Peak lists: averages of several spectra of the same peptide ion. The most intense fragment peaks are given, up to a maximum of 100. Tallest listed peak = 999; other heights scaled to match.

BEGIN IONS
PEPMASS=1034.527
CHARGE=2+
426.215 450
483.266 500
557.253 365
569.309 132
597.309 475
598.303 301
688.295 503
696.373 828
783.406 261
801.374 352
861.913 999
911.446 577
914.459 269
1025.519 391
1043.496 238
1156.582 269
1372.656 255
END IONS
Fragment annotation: y3 +HNR 426.215, y4 +M 557.253, y5 +M 688.295, y6 +L 801.374, y7 +L 914.459, y8 +E 1043.496, y9 +L 1156.582, y11 +SE 1372.656, y14 2+ +HNV 861.913, y15 2+ +V 911.446, b4 483.266, b5 +N 597.309, b6 +V 696.373, b7 +S 783.406, b9 +EL 1025.519, a5 569.309, b5 isotope 598.303
Proposed peptide: FVVHNVSELELLMMHNR
Match confidence: high
Formula: C91H146N26O25S2
Calculated mass: 2067.0394 Da
Share of listed intensity explained: 100%
Residues whose order the peaks leave open: F1-V2, H15-R17

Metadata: The specimen is from Zea mays. Fragmentation technique: CID.